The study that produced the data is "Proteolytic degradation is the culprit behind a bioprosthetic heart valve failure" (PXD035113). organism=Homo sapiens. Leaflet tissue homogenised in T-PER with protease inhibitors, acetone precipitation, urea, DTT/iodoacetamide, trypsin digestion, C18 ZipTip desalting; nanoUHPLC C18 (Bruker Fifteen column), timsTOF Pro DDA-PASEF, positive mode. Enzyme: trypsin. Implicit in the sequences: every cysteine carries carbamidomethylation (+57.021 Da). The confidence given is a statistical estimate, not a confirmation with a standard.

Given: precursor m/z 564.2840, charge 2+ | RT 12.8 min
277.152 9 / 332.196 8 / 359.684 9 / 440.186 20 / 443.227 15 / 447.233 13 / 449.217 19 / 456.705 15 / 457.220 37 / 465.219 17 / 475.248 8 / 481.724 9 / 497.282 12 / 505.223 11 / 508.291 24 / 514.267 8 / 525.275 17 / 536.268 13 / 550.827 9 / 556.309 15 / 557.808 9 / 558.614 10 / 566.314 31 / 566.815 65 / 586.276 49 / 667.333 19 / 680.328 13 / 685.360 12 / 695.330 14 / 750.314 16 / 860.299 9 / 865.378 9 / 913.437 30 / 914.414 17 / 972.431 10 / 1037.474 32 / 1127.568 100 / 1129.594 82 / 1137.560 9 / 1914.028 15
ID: TLNNVHACAK
Chance of being right: 75%
Matched peaks: 443.227 (b4) | 449.217 (y4) | 457.220 (y8(2+)) | 465.219 (internal NNVH) | 525.275 (b5-NH3) | 586.276 (y5) | 913.437 (y8) | 1127.568 (p)